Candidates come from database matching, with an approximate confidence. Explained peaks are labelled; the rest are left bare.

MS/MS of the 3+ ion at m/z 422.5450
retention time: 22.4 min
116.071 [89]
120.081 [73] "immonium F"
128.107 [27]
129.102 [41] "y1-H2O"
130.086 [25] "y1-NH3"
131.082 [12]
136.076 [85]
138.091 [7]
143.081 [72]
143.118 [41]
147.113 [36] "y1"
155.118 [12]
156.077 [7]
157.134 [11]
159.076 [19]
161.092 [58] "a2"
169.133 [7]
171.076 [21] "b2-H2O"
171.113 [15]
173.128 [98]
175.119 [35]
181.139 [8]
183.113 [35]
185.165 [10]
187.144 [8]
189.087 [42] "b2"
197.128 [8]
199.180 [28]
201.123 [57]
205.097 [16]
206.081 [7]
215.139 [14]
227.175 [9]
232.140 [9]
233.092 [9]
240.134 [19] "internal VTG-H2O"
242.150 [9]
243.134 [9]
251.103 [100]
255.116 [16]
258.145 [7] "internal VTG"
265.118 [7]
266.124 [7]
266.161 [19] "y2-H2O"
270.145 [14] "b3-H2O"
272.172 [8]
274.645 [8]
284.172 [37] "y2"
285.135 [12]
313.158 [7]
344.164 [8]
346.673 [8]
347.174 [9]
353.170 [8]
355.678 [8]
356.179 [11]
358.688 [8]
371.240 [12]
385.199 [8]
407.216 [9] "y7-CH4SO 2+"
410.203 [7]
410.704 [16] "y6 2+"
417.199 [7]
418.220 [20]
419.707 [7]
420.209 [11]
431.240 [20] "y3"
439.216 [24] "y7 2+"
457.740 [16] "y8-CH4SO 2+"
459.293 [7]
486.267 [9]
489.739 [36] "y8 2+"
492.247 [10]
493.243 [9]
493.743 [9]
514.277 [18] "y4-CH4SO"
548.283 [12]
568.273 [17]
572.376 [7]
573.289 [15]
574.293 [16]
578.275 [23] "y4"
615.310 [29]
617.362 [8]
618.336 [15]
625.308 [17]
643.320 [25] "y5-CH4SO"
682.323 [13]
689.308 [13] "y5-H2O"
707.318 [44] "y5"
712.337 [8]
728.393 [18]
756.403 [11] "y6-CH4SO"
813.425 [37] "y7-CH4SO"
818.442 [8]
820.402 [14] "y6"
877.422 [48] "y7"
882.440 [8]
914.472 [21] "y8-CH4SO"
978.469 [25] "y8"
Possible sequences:
1. STVTGLEM[+15.9949]FHK (99%)
Calculated monoisotopic mass: 1264.6122 Da | Backbone bonds with an ion: 9 of 10 | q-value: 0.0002 | Measured neutral mass: 1264.613 Da | Residues whose order the peaks leave open: S1-T2

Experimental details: Proteins were subjected to digestion with trypsin. MS2 spectra: HCD, acquired on Orbitrap Fusion.